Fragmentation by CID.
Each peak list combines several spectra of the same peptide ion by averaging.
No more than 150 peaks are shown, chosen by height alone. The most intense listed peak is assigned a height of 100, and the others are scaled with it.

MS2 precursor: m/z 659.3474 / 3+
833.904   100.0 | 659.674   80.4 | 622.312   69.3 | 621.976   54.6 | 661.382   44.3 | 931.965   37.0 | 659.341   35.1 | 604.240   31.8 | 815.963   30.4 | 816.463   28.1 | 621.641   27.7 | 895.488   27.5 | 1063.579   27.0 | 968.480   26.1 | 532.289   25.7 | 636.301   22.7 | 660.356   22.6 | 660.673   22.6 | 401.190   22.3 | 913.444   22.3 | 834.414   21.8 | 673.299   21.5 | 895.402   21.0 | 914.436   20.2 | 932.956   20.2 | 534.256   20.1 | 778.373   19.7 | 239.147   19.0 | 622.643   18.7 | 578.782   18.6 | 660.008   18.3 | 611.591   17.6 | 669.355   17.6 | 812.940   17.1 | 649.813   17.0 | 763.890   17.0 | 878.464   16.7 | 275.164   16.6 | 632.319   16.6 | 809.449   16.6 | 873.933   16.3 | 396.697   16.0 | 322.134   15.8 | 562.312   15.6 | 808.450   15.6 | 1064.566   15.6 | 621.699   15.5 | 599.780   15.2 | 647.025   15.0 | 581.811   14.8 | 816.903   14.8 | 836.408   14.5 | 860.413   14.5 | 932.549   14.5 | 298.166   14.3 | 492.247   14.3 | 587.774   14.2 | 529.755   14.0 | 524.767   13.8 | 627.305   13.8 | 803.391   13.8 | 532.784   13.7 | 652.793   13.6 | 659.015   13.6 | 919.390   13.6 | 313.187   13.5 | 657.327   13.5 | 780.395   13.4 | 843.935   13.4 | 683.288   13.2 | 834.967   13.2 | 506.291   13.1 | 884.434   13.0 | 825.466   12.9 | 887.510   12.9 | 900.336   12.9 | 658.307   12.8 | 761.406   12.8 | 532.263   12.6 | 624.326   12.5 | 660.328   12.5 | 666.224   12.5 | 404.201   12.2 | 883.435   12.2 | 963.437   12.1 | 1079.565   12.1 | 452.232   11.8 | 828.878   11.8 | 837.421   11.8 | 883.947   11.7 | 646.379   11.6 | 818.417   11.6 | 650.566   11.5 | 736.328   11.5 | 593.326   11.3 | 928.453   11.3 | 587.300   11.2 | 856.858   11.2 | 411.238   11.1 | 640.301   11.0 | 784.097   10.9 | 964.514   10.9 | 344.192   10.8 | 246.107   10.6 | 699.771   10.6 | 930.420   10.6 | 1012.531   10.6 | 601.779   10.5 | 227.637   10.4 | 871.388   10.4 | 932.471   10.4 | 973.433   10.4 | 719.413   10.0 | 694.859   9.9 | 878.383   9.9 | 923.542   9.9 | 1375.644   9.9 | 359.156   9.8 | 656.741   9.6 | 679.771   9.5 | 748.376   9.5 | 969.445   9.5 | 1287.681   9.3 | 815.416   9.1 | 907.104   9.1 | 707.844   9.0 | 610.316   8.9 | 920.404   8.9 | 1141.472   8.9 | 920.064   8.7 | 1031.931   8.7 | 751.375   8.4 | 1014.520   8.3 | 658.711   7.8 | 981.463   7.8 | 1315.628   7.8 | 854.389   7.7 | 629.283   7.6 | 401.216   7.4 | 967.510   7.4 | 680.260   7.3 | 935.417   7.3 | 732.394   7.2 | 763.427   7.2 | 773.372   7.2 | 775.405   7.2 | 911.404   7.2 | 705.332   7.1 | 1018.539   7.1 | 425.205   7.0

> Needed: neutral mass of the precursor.
1975.020 Da, found by subtracting 1.00728 from the m/z and multiplying the difference by 3.

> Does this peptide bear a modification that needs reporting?
No reportable modification.

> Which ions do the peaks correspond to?
y2 at 275.164, PVF internal at 344.192, PVFG internal at 401.216, b10-H2O(2+) at 532.263, y10(2+) at 532.289, y10(2+) M+1 at 532.784, y5 at 562.312, y17(3+) at 621.641, y17(3+) M+1 at 621.976, y17(3+) M+2 at 622.312, y17(3+) M+3 at 622.643, y12-NH3(2+) at 649.813, parent(3+) at 659.341, parent(3+) M+1 at 659.674, parent(3+) M+2 at 660.008, b13(2+) at 707.844, b14(2+) at 751.375, b7-H2O at 780.395, y7 at 808.450, y15(2+) at 833.904, y15(2+) M+1 at 834.414, y8-NH3 at 878.464, y16(2+) at 883.435, y16(2+) M+1 at 883.947, y16(2+) M+2 at 884.434, y8 at 895.488, b8 at 913.444, b8 M+1 at 914.436, y17(2+) at 931.965, y17(2+) M+1 at 932.471, y10 at 1063.579, y10 M+1 at 1064.566, b12 at 1315.628

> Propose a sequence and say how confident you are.
  LPVFGFHDPASFVSSIQK, confident